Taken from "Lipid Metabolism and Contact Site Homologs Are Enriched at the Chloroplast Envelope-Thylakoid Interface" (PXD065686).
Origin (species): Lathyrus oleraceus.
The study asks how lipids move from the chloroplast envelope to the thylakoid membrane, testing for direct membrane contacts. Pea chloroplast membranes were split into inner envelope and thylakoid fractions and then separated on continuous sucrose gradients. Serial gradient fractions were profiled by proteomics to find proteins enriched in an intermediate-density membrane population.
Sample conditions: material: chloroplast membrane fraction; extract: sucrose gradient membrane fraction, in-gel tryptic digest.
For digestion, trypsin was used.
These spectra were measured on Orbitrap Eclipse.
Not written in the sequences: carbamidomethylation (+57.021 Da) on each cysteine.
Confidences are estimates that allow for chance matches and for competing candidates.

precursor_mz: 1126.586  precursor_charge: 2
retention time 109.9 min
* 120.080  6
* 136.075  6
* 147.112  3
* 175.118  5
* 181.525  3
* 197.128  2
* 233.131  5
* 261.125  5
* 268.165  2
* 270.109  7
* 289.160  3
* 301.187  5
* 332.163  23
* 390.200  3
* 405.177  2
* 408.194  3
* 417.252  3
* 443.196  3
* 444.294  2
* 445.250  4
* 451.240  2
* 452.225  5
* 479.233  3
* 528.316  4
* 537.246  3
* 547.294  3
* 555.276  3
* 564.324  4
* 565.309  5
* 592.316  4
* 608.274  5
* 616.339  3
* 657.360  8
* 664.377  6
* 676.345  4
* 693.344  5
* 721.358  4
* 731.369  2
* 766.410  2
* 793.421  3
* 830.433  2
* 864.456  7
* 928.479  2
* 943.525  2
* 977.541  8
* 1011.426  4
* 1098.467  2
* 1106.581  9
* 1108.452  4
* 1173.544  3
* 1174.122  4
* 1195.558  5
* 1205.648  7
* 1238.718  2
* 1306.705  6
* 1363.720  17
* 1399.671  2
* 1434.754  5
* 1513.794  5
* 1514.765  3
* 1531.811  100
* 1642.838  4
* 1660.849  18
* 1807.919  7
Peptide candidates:
1. LAM[Oxidation]LFEPAGTVEIAEVIYNR (confidence 99%)
Monoisotopic mass: 2251.1559 Da | Bonds covered: 17 of 19 | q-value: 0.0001 | Measured neutral mass: 2251.157 Da | Order not fixed by the main ion series: L1-M3
Matched peaks: {"y1 +R": 175.118, "y2 +N": 289.160, "y3 +Y": 452.225, "y4 +I": 565.309, "y5 +V": 664.377, "y6 +E": 793.421, "y7 +A": 864.456, "y8 +I": 977.541, "y9 +E": 1106.581, "y10 +V": 1205.648, "y11 +T": 1306.705, "y12 +G": 1363.720, "y13 +A": 1434.754, "y14 +P": 1531.811, "y14^2": 766.410, "y15 +E": 1660.849, "y16 +F": 1807.919, "b3 +LAM[Oxidation]": 332.163, "b4 +L": 445.250, "b5 +F": 592.316, "b6 +E": 721.358, "y4-H2O": 547.294, "y14-H2O": 1513.794, "y15-H2O": 1642.838, "b3-CH4SO": 268.165, "b5-CH4SO": 528.316, "b6-CH4SO": 657.360, "a4": 417.252, "a5": 564.324, "internal M[Oxidation]L-CO": 233.131, "internal M[Oxidation]L": 261.125, "internal LFE": 390.200, "internal M[Oxidation]LF": 408.194, "internal AM[Oxidation]LF": 479.233, "internal PAGTVE": 555.276, "Imm-F": 120.080, "Imm-Y": 136.075}